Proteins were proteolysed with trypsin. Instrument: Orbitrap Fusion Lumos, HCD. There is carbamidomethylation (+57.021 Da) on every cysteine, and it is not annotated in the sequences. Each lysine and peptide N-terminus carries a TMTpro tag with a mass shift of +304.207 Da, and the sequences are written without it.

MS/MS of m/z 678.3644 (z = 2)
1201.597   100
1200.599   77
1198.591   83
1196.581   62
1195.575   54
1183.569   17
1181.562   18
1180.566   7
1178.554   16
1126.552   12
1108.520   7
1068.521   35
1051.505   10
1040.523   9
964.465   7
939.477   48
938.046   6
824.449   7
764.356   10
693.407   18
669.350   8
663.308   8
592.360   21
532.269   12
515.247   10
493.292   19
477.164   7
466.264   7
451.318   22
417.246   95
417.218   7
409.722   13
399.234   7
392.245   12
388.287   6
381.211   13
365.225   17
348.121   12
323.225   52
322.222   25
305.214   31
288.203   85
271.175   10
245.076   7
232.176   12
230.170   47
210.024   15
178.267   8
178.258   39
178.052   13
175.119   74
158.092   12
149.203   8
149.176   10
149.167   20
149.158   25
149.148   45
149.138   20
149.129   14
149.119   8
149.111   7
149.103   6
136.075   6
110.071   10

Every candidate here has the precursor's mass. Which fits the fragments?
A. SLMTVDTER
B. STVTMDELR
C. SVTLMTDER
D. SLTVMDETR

B, peptide STVTMDELR. Matching the b and y ions to the spectrum gives 3 for A, 14 for B, 5 for C and 3 for D.

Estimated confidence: firm, 99%
Ions assigned:
158.092  y1-NH3
175.119  y1
271.175  y2-NH3
288.203  y2
305.214  whole tag
348.121  TMD internal
392.245  b1
399.234  y3-H2O
417.246  y3
477.164  TMDE internal
493.292  b2
515.247  y4-NH3
532.269  y4
592.360  b3
663.308  y5
669.350  parent-H2O++
693.407  b4
764.356  y6
824.449  b5
939.477  b6
964.465  y8
1040.523  a7
1068.521  b7